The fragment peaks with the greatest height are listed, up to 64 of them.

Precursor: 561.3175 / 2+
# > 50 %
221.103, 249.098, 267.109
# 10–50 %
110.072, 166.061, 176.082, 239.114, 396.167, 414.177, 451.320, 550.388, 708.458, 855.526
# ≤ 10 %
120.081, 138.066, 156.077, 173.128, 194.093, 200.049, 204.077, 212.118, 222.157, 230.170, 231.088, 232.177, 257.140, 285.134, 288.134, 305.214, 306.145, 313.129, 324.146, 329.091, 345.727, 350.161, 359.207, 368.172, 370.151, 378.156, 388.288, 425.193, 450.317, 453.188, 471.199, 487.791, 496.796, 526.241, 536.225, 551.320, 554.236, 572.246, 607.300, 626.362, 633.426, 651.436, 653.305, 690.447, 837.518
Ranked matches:
* EHFGTVK[TMTpro] 99%
Modifications: a TMTpro tag on K7; Elemental formula: C45[13C]7H81N11[15N]2O14; Calculated mass: 1120.6201 Da; Precursor error: +0.3 ppm; Intensity explained: 73%; Backbone bonds with an ion: 6 of 6; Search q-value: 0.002; Measured neutral mass: 1120.620 Da; Stretches of unproven order: none
Explained peaks:
- H immonium, 110.072
- F immonium, 120.081
- a2, 239.114
- b2-H2O, 249.098
- internal HF-CO, 257.140
- b2, 267.109
- internal HF, 285.134
- internal FGT-H2O, 288.134
- cleaved tag, 305.214
- internal FGT, 306.145
- y4-H2O^2, 345.727
- b3-H2O, 396.167
- b3, 414.177
- y1, 451.320
- b4-H2O, 453.188
- b4, 471.199
- y6-H2O^2, 487.791
- y6^2, 496.796
- y2, 550.388
- b5-H2O, 554.236
- b5, 572.246
- y3-H2O, 633.426
- y3, 651.436
- b6-H2O, 653.305
- y4-H2O, 690.447
- y4, 708.458
- y5-H2O, 837.518
- y5, 855.526

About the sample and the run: This sample is of Homo sapiens origin. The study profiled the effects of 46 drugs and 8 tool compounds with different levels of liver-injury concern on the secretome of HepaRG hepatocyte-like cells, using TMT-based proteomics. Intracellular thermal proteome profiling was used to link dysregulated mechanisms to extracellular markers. Conditions of this sample: strain: HepaRG. The protein sample was treated with trypsin for digestion.